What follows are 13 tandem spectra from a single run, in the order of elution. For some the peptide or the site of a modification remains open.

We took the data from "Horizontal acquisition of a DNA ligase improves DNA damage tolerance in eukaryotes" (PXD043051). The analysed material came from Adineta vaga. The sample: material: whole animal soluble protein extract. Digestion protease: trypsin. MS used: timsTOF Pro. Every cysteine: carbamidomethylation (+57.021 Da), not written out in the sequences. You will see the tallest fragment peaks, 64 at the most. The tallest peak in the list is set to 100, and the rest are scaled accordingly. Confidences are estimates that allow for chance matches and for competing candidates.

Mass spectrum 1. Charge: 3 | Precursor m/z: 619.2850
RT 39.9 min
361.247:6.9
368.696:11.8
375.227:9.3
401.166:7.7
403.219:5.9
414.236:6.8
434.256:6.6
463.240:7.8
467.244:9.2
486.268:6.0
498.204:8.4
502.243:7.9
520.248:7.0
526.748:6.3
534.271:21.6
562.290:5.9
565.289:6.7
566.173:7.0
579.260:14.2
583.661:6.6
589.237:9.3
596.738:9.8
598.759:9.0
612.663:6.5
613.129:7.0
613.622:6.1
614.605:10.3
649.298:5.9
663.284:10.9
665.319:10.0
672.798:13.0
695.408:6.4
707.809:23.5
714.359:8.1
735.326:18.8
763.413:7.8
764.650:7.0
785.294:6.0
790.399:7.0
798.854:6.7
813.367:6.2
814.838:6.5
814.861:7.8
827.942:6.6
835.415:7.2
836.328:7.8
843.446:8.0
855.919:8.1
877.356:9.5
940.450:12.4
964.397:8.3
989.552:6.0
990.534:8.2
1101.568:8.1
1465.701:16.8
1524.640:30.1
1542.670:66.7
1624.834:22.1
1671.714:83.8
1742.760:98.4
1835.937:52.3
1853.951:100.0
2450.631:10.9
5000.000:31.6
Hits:
1. LAEQAERYDDMANAMK [0.90]
What each peak is:
1742.76,y15
1671.71,y14
1542.67,y13
707.81,y12 2+
534.27,y5
663.28,y11-H2O 2+
665.32,y6
877.36,y8-H2O
598.76,y10-H2O 2+
463.24,y4

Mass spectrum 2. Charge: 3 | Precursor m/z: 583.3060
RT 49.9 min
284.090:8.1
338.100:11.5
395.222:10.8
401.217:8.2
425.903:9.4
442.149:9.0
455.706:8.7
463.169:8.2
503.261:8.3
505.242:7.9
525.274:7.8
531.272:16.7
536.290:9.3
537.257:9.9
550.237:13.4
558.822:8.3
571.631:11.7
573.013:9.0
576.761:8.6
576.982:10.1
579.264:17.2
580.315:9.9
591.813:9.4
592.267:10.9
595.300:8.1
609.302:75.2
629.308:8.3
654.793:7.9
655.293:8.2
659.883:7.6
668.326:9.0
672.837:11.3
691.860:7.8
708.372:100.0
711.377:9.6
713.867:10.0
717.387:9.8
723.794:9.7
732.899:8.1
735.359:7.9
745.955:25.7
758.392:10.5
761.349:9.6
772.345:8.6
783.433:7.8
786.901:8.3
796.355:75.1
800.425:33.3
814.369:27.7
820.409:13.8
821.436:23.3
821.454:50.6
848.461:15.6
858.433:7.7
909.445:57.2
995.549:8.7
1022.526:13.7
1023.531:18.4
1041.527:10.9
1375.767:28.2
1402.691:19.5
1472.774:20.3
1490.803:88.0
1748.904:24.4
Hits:
1. EQDGRLDILVNNAYK [0.98]
What each peak is:
708.37,y6
1490.80,y13
609.30,y5
796.36,b7-H2O
909.45,b8-H2O
821.45,y7
1375.77,y12
814.37,b7
1022.53,b9-H2O
659.88,y11 2+

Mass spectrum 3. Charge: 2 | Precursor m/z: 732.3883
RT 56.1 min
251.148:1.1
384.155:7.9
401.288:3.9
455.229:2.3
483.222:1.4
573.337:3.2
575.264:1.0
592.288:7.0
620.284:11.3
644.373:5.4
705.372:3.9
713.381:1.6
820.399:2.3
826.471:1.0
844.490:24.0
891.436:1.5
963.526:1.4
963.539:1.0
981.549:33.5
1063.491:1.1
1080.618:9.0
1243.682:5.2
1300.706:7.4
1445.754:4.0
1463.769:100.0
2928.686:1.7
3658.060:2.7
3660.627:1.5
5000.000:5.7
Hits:
1. YGYVHLSAGDLLR [0.99]
What each peak is:
1463.77,prec
981.55,y9
844.49,y8
620.28,b5
1080.62,y10
384.16,b3
1300.71,y12
592.29,a5
644.37,y6
1243.68,y11
401.29,y3
573.34,y5
820.40,b7
455.23,a4
891.44,b8
483.22,b4
1063.49,b10
963.54,y9-H2O

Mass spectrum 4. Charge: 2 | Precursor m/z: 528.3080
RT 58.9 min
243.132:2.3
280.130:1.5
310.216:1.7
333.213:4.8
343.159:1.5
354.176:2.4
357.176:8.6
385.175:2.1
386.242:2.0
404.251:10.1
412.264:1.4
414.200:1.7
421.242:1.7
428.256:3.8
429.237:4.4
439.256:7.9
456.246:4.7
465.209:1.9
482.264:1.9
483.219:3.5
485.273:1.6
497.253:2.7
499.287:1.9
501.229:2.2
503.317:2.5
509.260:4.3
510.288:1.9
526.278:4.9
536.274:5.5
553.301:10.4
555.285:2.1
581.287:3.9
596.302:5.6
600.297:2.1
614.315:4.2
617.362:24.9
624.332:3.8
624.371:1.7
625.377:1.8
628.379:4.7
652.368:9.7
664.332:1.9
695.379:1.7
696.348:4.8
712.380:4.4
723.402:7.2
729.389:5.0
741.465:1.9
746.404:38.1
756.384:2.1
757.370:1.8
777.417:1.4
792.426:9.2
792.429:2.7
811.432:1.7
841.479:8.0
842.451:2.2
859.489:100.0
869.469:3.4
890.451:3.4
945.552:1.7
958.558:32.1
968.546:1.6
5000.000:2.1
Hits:
1. PVLENVIGSK [0.60]
2. PVLENIVGSK [0.10]
3. another sequence or form [0.30]
What each peak is under the best match:
859.49,y8
746.40,y7
958.56,y9
617.36,y6
553.30,b5
404.25,y4
652.37,b6
357.18,int LEN
841.48,y8-H2O
439.26,b4
536.27,b5-NH3
456.25,int VLEN
503.32,y5
243.13,int LE
386.24,y4-H2O
310.22,b3
624.37,a6
421.24,b4-H2O
343.16,int ENV

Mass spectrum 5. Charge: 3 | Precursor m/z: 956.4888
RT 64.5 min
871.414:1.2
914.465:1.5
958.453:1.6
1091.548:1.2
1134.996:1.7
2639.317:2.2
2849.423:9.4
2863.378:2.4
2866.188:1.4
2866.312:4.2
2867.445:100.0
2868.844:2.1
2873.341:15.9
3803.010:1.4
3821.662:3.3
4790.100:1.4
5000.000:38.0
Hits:
1. EVSKLELESLKEQNEQLFQQYER [0.25]
2. EVSKLEIESLKEQNEQLFQQYER [0.25]
3. another sequence or form [0.50]
What each peak is under the best match:
2867.45,prec
2639.32,y21
1091.55,y17 2+

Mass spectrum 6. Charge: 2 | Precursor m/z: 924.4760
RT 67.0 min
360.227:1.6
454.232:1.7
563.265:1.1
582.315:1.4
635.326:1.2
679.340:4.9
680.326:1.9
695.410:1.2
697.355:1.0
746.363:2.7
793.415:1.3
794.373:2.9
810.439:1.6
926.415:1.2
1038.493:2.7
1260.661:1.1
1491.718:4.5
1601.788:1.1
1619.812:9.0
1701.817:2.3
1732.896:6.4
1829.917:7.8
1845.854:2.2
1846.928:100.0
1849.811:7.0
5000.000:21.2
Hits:
1. DLKPENILMDSTMNVK [0.85]
2. another sequence or form [0.15]
What each peak is:
1619.81,y14
1732.90,y15
679.34,y6
1491.72,y13
794.37,y7
1038.49,y9
746.36,y13 2+
1701.82,b15
680.33,b6-NH3
454.23,int PENI
360.23,y3
810.44,b7
793.42,b7-NH3
1601.79,y14-H2O
697.36,b6

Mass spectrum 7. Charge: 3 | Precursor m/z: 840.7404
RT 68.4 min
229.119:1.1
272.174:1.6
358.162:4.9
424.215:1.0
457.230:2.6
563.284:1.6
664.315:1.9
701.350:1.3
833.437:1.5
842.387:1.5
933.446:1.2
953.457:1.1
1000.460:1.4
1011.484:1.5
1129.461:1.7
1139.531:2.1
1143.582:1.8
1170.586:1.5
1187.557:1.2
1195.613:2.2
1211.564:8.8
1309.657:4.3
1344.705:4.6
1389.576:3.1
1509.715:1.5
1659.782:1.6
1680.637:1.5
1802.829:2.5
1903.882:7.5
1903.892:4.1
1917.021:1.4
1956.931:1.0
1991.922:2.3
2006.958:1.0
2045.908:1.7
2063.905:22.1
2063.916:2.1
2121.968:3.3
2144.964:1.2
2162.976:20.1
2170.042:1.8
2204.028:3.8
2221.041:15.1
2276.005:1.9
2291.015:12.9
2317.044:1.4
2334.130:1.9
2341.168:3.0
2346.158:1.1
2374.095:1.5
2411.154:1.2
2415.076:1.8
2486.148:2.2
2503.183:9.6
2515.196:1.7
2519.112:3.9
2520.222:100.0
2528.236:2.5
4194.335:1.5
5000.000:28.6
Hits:
1. WIVEDRPDAINPNNWHWTEK [0.90]
What each peak is:
2520.22,prec
2221.04,y18
1211.56,y9
1309.66,b11
2204.03,y18-NH3
2121.97,y17
1195.61,b10
2334.13,y19
563.28,y4
272.17,a2
1011.48,b8
1509.72,y12
2374.10,b19
1000.46,y7
1187.56,b19 2+

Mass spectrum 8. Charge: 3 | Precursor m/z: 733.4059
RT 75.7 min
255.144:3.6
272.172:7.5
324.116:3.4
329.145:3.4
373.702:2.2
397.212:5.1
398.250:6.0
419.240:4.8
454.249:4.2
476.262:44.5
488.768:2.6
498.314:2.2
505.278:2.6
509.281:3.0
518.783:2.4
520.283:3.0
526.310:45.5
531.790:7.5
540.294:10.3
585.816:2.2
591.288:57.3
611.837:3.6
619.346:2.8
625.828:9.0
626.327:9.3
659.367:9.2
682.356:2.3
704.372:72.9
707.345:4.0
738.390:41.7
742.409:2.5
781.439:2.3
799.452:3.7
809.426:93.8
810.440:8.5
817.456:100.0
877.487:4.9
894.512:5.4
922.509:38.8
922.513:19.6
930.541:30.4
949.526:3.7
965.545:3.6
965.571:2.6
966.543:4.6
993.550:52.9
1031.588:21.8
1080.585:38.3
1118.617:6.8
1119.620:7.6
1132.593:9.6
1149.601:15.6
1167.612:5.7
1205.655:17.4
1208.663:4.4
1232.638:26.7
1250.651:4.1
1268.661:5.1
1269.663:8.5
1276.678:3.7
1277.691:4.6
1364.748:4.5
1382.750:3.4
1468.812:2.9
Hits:
1. RLQQPDALASSTILLDGFPR [0.99]
What each peak is:
817.46,y7
809.43,b7
704.37,y6
591.29,y5
993.55,b9
526.31,b4
476.26,y4
738.39,b6
922.51,b8
1080.59,b10
930.54,y8
1031.59,y9
1205.66,y11
1149.60,b11-H2O
626.33,b12-H2O 2+ iso1
625.83,b12-H2O 2+
1119.62,y10 iso1
531.79,b10-H2O 2+
272.17,y2
1118.62,y10
398.25,b3
1167.61,b11
894.51,a8
1268.66,b12
397.21,int PDAL
419.24,y3
1250.65,b12-H2O
799.45,y7-H2O
255.14,y2-NH3
509.28,b4-NH3
488.77,b9-NH3 2+
498.31,a4

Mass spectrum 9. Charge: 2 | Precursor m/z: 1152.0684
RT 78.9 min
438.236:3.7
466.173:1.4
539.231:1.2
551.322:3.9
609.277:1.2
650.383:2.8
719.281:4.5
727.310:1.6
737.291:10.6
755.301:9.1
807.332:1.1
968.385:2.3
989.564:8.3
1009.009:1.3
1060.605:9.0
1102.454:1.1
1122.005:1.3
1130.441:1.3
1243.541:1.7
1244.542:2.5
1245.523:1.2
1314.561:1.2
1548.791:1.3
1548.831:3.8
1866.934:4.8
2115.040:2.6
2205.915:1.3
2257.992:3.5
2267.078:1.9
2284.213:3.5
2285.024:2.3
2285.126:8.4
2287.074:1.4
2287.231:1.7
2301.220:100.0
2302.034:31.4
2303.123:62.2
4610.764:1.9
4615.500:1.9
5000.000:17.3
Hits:
1. TSTFCGTPDYIAPEIVLYQK [0.90]
What each peak is:
2303.12,prec
737.29,b7-H2O
755.30,b7
1060.61,y9
989.56,y8
1866.93,y16
551.32,y4
1548.83,y13
438.24,y3
650.38,y5
2115.04,y18
1244.54,b11 iso1
1243.54,b11
727.31,a7
1130.44,b10
1314.56,b12
1102.45,a10

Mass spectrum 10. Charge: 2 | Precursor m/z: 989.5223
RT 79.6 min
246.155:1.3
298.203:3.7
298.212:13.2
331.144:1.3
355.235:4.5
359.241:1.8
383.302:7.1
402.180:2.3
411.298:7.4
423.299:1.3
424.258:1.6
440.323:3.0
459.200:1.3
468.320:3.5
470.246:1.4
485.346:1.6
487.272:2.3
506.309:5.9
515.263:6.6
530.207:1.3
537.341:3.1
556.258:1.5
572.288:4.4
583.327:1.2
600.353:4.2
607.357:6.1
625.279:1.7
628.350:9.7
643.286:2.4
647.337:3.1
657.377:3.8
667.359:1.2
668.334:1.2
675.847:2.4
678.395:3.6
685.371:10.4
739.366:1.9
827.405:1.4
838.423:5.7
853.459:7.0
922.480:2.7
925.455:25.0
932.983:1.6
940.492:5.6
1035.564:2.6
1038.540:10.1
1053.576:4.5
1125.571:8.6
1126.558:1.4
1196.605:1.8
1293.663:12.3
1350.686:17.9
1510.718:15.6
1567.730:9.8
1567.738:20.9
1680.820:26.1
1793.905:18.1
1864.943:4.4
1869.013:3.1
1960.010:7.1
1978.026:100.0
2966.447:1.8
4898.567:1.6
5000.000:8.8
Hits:
1. IALIGCGPASISCATFLAR [0.99]
What each peak is:
1978.03,prec
1680.82,y16
925.46,y8
1567.74,y15
1793.91,y17
1350.69,y13
1510.72,y14
298.21,b3
1293.66,y12
685.37,b7
1038.54,y9
628.35,b6
1125.57,y10
411.30,b4
383.30,a4
853.46,b9
607.36,y5
506.31,y4
838.42,y7
940.49,b10
355.24,int ALIG
1053.58,b11
1864.94,y18
600.35,a6
657.38,a7
678.40,y6
468.32,b5
647.34,y12 2+
440.32,a5
922.48,b10-H2O
1035.56,b11-H2O
675.85,y13 2+
1196.61,y11
359.24,y3
932.98,y18 2+
331.14,int IGC
246.16,y2
667.36,b7-H2O

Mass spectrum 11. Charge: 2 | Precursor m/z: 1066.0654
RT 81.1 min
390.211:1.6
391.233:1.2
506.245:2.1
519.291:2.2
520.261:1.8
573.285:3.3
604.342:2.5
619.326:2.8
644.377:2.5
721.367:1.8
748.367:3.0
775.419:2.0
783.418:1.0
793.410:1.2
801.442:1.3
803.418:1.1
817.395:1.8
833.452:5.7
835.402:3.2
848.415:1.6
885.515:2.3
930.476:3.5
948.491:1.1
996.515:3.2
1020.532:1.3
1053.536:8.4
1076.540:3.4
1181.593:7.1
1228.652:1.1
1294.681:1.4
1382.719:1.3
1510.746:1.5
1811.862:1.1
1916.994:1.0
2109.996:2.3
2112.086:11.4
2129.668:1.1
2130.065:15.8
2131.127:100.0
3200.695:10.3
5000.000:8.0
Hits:
1. LTKDDPLTNLNLAFDIAEK [0.90]
What each peak is:
2131.13,prec
573.29,b5
1020.53,y9
793.41,y7
1916.99,y17
783.42,b7
Probable second peptide in the scan: AAFLGLAMEQTNPALTLSQR, charge 2, m/z 1066.57; its peaks: y5 604.34, b7 644.38, b8 775.42, y8 885.52, y11 1228.65

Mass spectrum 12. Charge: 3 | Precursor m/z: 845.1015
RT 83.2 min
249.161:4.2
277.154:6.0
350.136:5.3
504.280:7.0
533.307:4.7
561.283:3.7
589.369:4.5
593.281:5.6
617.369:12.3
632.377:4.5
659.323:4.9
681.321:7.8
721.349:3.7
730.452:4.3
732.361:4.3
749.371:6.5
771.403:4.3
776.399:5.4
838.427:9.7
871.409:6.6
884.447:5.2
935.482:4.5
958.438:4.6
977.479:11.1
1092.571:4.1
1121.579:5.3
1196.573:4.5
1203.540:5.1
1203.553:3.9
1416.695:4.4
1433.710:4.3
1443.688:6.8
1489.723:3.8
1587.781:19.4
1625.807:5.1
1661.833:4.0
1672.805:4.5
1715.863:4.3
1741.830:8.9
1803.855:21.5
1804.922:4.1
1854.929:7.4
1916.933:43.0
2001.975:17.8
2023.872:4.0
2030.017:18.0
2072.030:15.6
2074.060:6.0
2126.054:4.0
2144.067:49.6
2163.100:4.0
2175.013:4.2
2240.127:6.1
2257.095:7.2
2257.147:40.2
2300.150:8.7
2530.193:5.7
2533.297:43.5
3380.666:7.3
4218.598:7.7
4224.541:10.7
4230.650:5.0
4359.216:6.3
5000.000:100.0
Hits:
1. YLINLIDTPGHVDFSSEVSTAVR [0.90]
What each peak is:
2144.07,y20
2533.30,prec
1916.93,y18
2257.15,y21
1803.86,y17
1587.78,y15
2030.02,y19
617.37,b5
504.28,b4
2240.13,y21-NH3
277.15,b2
350.14,int DFS
533.31,y5
632.38,y6
935.48,y9
589.37,a5
1416.70,y13-NH3
1433.71,y13
730.45,b6
249.16,a2
2126.05,y20-H2O

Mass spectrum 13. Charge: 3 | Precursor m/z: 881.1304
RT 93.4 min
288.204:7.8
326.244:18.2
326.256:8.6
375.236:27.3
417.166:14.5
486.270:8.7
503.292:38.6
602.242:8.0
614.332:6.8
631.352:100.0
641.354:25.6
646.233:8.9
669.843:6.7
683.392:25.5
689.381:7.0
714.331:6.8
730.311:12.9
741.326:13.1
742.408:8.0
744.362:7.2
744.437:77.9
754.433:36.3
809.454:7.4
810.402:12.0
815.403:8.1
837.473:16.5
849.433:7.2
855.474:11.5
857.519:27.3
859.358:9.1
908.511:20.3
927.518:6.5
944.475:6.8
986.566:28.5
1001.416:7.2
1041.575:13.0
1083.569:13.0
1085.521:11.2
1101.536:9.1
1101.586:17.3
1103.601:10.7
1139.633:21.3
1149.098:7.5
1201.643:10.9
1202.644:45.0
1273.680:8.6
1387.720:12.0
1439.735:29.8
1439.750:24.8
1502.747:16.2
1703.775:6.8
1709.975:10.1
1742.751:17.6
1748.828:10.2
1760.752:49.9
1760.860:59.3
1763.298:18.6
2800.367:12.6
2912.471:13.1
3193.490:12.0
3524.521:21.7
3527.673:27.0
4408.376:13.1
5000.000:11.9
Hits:
1. ILVIDEATANVDNATDELIQKSIR [0.90]
What each peak is:
754.43,b7
1439.74,b14
375.24,y3
683.39,b6
1139.63,b11
908.51,b9-H2O
326.24,b3
837.47,b8-H2O
855.47,b8
288.20,y2
849.43,y15-H2O 2+
944.48,y17 2+